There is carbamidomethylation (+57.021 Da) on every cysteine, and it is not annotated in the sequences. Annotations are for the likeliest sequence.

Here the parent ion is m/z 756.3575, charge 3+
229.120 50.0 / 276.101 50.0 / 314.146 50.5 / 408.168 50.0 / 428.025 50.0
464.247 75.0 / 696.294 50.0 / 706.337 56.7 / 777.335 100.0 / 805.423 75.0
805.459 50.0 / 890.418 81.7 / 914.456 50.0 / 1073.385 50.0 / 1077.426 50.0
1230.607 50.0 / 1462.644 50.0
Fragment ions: 805.42 (y(7)), 777.34 (b(7)), 890.42 (b(8) +I), 1462.64 (b(13)), 1230.61 (y(11)-H2O)
Rank 1: CVAM[Oxidation]EGLIEEANEVIESTEK
Assignment confidence: uncertain
Observed mass: 2266.051 Da

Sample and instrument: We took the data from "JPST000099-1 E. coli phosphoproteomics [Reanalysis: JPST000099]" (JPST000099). Organism: Escherichia coli. The sample: extract: phosphopeptide enrichment. The protein sample was treated with trypsin for digestion. MS used: TripleTOF 5600.